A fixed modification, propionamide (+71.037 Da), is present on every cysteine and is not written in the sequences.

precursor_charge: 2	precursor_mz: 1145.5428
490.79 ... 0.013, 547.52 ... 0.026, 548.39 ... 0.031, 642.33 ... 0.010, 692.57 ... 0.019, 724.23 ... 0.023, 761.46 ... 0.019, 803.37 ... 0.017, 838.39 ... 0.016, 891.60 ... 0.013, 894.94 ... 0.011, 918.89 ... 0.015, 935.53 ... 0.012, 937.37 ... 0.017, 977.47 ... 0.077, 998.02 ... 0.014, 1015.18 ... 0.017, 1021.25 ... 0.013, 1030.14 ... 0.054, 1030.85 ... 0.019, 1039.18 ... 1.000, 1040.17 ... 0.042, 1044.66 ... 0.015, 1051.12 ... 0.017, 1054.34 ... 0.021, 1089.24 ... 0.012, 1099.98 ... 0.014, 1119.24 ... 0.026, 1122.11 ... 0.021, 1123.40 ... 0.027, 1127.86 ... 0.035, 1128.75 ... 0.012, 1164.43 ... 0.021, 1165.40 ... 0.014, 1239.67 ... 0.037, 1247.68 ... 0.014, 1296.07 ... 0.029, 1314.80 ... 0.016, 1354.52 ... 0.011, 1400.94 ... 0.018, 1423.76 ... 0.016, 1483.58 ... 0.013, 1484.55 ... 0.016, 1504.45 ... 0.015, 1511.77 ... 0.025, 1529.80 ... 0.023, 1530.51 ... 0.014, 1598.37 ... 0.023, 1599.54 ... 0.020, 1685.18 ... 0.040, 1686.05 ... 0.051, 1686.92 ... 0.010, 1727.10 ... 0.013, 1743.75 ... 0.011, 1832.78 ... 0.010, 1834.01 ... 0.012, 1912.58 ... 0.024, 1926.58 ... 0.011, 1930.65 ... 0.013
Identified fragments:
547.52: y_5
977.47: y_9
1239.67: y_11 +VY
1686.05: y_15
1039.18: y_18++ +PFF
1529.80: b_13
1030.14: y_18-H2O++
1511.77: b_13-H2O
1686.92: y_15 M+1
Potential peptides:
1. NVPFFSDEDVYSETLGETIK (confident, 99%)
Modifications: none; Elemental formula: C103H152N22O37; Explained intensity: 59%; Bonds covered: 6 of 19; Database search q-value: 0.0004; Organism: Eubacterium maltosivorans

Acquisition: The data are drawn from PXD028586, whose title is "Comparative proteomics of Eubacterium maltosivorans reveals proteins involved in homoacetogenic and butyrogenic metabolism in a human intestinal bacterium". Organism(s): Eubacterium maltosivorans. Experimental condition: material: cells; time: late exponential phase. Enzymatic digestion was performed using trypsin. Spectra from LTQ Orbitrap, fragmentation method CID. The fragment scans are low resolution (about ±0.5 m/z).